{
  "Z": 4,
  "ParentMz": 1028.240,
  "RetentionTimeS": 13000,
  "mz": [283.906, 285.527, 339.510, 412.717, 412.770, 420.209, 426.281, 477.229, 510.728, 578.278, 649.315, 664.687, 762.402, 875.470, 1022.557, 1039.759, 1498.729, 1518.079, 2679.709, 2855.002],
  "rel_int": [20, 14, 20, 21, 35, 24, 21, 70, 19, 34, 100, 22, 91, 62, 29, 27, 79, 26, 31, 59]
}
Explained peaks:
420.209  y4
477.229  y5 +G
578.278  y6 +T
649.315  y7 +A
762.402  y8 +L
875.470  y9 +I
1022.557  y10 +F
1498.729  y14
Sequences that fit:
- SNTTSKPSHLVDAHTAEVNC(+57.02)LSFN(+0.98)PYSEFILATGSADK, very low, 20%
- SN(+0.98)TTSKPSHLVDAHTAEVNC(+57.02)LSFNPYSEFILATGSADK, very low, 20%
- SNTTSKPSHLVDAHTAEVN(+0.98)C(+57.02)LSFNPYSEFILATGSADK, very low, 15%
- anything else, low, 45%
The doubt is over which residue is modified.
Measured neutral mass: 4108.931 Da

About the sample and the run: This one is from Homo sapiens. Recorded for this sample: material: eutopic endometrial stromal cells; method: SILAC spike-in standard, Q Exactive LC-MS/MS. Proteolysis was carried out with trypsin. These are HCD spectra.